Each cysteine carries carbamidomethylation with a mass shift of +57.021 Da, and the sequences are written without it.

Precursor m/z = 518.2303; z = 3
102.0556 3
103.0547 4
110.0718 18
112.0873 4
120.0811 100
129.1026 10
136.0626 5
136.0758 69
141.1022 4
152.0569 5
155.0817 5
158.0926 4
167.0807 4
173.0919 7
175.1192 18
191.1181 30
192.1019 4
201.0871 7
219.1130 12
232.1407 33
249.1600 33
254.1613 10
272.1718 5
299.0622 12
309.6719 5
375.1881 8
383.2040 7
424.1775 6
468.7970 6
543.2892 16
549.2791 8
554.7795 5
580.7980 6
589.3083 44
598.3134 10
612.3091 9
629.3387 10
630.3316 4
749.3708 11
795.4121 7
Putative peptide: FAEATSVHS(ph)PVDGR
Confidence in the match: confident
Modified residues: phosphorylation on S9
Mass error: -1.8 ppm
Intensity explained: 52%
Precursor neutral mass: 1551.669 Da
Residues the ladder does not order: F1-A2, E3-V7, H8-S9, P10-D12
Peak labels:
175.12 → y1 +R
232.14 → y2 +G
543.29 → y5 +PVD
424.18 → y7++ +HS(ph)
219.11 → b2 +FA
158.09 → y1-NH3
612.31 → y6-H3PO4
749.37 → y7-H3PO4
375.19 → y7-H3PO4++
554.78 → b11-H3PO4++
191.12 → a2
155.08 → AT-H2O internal
173.09 → AT internal
201.09 → AE internal
102.06 → E immonium
110.07 → H immonium
112.09 → R-NH3 immonium
120.08 → F immonium

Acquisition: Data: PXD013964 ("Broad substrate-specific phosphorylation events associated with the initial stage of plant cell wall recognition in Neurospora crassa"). The sample under study is from Neurospora crassa. Conditions of this sample: strain: FGSC 2489; genotype: wild type; medium: Vogel's salts, pre-grown on 2% sucrose; treatment: D-glucose; dose: 2 mM; time: 2 minute; extract: IMAC phosphopeptide enrichment. Measured on Q Exactive.